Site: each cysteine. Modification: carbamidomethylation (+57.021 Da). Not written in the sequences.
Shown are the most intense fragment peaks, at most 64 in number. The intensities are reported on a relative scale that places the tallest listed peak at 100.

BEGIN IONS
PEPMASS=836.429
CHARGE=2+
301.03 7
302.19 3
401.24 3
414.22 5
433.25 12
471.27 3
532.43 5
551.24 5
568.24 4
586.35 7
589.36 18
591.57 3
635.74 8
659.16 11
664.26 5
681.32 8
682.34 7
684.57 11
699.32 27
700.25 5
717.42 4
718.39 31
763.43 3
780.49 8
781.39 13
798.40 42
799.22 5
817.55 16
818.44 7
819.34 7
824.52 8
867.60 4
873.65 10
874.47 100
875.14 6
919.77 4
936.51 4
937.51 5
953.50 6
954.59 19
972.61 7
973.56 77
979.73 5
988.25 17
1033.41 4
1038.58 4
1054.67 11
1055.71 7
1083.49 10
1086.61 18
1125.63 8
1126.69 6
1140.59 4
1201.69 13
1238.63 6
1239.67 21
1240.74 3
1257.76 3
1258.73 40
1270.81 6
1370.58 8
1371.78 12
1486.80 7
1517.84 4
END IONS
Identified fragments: 874.47 = y8; 973.56 = y9; 798.40 = b8; 1258.73 = y12; 718.39 = y6; 699.32 = b7; 1239.67 = b13; 954.59 = b10; 1086.61 = y10; 589.36 = y5; 817.55 = y7; 1201.69 = y11; 781.39 = b8-NH3; 433.25 = y3; 1371.78 = y13; 1083.49 = b11; 1370.58 = b14; 681.32 = b7-H2O; 780.49 = b8-H2O; 586.35 = b6; 818.44 = y7 M+1; 1486.80 = y14; 301.03 = b3; 937.51 = b10-NH3; 799.22 = b8 M+1; 532.43 = y4; 700.25 = b7 M+1; 414.22 = b4; 1517.84 = b15; 568.24 = b6-H2O; 936.51 = b10-H2O; 1140.59 = b12; 471.27 = b5; 302.19 = y2
Match: NADLGDIVGVEGVMFK[Label:13C(6)15N(2)]
Estimated confidence: secure
Elemental formula: C67[13C]6H118N16[15N]2O24S
Calculated monoisotopic mass: 1670.8429 Da
Intensity explained: 75%
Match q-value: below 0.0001

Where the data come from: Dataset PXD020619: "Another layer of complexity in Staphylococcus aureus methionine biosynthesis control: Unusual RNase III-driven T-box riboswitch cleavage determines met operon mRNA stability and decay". Species sampled: Staphylococcus aureus subsp. aureus str. Newman. Sample details: strain: Newman; material: cells; medium: chemically defined medium without methionine; treatment: methionine addition after methionine deprivation; dose: 10 mM methionine. Proteolytic enzyme: trypsin. Fragment m/z values are accurate only to about 0.5.